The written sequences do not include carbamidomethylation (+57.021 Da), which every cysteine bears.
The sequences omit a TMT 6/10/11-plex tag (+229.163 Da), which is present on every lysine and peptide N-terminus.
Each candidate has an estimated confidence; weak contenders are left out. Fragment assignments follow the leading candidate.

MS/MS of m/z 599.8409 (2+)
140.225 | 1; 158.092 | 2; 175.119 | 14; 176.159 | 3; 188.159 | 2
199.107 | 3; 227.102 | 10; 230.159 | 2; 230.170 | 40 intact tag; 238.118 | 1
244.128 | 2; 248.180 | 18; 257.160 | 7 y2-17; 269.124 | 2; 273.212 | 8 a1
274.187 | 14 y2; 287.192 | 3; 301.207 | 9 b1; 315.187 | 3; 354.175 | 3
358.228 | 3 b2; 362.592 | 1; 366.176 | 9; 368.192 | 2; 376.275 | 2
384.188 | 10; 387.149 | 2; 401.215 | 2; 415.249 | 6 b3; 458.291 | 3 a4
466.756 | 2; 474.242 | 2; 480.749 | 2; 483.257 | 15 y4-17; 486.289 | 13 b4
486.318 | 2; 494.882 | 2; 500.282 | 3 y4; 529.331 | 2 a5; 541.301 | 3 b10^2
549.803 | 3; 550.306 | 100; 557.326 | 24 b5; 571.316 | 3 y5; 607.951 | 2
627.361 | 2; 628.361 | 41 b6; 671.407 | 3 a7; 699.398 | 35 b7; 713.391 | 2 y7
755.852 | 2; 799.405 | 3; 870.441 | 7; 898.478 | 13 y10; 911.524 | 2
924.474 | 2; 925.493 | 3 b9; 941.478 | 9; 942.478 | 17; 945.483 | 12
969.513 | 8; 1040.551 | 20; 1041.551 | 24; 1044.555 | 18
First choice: AGGAAAAPERV
ID confidence: 99%
Molecular formula: C48[13C]4H88N15[15N]O16 | Monoisotopic mass: 1197.6669 Da | Backbone bonds with an ion: 9 of 10 | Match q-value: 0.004 | From protein: Protein mono-ADP-ribosyltransferase PARP12 (PARP12, Q9H0J9) | Position in protein: 55-65 | Organism: Homo sapiens | Order not shown by the fragments: P8-E9

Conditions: Organism of origin: Homo sapiens. Experimental condition: material: lung tissue; clinical group: never-smoker lung adenocarcinoma without EGFR or ALK alteration; extract: tryptic peptides, high-pH reversed-phase fraction, global proteome; fraction: 19. Peptides were generated by digestion with trypsin. Fragmentation was carried out by HCD, with Q Exactive as the instrument.